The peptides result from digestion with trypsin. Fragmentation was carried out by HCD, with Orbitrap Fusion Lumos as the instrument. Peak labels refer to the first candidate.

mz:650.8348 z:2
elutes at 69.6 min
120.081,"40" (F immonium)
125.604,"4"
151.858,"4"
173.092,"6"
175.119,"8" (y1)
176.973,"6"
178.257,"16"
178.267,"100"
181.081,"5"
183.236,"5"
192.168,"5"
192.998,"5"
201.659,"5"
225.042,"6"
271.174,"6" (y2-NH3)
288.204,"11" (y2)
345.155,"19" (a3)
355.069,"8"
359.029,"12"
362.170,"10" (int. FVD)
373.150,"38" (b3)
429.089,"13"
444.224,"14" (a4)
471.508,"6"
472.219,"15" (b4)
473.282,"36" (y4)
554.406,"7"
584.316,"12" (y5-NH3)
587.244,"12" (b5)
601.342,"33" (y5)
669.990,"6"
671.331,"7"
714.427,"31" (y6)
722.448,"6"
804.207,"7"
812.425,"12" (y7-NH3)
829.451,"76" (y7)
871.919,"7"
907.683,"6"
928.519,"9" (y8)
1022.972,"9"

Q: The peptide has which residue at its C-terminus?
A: Arginine [R].

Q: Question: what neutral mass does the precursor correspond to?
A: 1299.655 Da, calculated as (m/z − 1.00728) × 2.

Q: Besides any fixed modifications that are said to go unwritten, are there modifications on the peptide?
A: Yes, specifically cyclisation to pyroglutamate on the N-terminus.

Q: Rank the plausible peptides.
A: (pyro)-QNFVDLQGQLR
Assignment confidence: near certain, 99%

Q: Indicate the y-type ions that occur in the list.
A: y1, y2, y4, y5, y6, y7 and y8.